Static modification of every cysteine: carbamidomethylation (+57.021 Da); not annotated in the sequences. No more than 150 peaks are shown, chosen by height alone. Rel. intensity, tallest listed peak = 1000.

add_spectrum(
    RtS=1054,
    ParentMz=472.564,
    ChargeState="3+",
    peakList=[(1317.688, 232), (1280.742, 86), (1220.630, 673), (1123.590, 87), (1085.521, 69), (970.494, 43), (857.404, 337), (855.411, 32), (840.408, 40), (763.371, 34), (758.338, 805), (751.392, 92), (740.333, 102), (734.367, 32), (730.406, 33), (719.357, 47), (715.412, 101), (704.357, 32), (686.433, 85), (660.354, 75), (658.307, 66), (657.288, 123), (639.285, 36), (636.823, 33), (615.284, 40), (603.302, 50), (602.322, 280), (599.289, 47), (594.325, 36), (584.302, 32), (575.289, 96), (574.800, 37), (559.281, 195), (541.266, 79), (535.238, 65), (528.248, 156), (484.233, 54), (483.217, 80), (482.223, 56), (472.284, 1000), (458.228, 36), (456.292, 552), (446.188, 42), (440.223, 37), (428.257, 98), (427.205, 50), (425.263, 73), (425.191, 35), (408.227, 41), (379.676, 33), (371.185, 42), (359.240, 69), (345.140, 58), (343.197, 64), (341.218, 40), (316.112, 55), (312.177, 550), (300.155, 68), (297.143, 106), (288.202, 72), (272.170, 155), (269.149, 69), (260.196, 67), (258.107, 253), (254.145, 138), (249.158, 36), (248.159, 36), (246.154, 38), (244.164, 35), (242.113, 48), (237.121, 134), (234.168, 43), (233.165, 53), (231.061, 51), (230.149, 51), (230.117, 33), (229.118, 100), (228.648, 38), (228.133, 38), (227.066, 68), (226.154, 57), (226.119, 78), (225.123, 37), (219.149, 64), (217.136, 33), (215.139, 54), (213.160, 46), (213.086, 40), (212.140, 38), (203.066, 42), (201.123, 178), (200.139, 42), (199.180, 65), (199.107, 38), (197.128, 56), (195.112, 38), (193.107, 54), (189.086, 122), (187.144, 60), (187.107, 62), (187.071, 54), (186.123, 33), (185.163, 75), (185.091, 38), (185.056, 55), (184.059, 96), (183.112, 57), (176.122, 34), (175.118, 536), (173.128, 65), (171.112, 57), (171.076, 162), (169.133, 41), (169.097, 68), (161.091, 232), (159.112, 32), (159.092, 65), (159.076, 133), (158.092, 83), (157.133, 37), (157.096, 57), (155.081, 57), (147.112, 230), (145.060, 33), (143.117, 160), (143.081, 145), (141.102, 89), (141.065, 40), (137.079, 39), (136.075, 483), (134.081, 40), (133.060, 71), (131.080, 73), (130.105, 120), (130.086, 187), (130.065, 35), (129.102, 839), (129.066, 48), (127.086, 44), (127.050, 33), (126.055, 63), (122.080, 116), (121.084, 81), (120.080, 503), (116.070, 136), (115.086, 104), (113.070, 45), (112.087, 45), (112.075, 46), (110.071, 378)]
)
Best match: TSAADLVTETDHR (confident)
Modified residues: none
Molecular formula: C57H94N18O24
Share of listed intensity explained: 28%
Source protein: Inositol monophosphatase 2 (Impa2, Q91UZ5)
Position in protein: 50-62
Organism: Mus musculus
Measured neutral mass: 1414.670 Da
Order not fixed by the main ion series: T1-S2
Peak identities: 758.338 [y_6] | 312.177 [y_2] | 175.118 [y_1] | 110.071 [Imm-H] | 857.404 [y_7] | 258.107 [int(AAD)] | 161.091 [a_2] | 559.281 [b_6] | 171.076 [b_2-H2O] | 528.248 [y_4] | 657.288 [y_5] | 189.086 [b_2] | 740.333 [y_6-H2O] | 158.092 [y_1-NH3] | 541.266 [b_6-H2O] | 1085.521 [y_9] | 300.155 [int(ADL)] | 345.140 [int(SAAD)] | 427.205 [y_3] | 242.113 [b_3-H2O] | 112.087 [Imm-R-NH3] | 970.494 [y_8] | 446.188 [b_5] | 639.285 [y_5-H2O] | 176.122 [y_1 M+1] | 379.676 [y_6++]

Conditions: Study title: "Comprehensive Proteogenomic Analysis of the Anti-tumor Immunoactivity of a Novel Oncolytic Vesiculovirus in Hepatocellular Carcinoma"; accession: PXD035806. The biological material was derived from Mus musculus. Conditions of this sample: extract: FFPE tissue, SDS lysis, FASP trypsin digestion. Enzyme: trypsin. Tandem mass spectra were obtained on Orbitrap Exploris 480.